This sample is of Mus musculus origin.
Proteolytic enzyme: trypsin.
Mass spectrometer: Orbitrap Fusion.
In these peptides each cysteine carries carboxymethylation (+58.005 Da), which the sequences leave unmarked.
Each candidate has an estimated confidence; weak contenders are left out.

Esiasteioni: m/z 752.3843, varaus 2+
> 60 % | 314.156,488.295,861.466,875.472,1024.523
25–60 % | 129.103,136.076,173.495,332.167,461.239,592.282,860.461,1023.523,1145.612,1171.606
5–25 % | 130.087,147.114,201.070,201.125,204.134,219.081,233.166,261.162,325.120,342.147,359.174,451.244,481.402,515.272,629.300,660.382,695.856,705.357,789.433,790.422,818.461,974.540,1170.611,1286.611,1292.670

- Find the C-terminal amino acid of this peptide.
  The residue is lysine (K).

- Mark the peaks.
  875.472 = y9, 1145.612 = y12, 461.239 = y5, 129.103 = y1-H2O, 592.282 = y6, 147.114 = y1, 359.174 = b3, 974.540 = y10, 1292.670 = y13, 705.357 = y7, 818.461 = y8, 130.087 = y1-NH3, 204.134 = y2, 342.147 = b3-NH3, 629.300 = b6

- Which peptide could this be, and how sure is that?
    NPFGNVGLLMGEAGK | 99%

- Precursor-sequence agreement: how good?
  The mass error is -0.7 ppm, as the calculated m/z is 752.3849.

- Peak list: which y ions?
  y1, y2, y5, y6, y7, y8, y9, y10, y12 and y13.

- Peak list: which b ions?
  b3 and b6.

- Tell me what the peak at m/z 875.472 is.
  At m/z 875.472: y9, corresponding to the last 9 residues (GLLMGEAGK), charge 1+.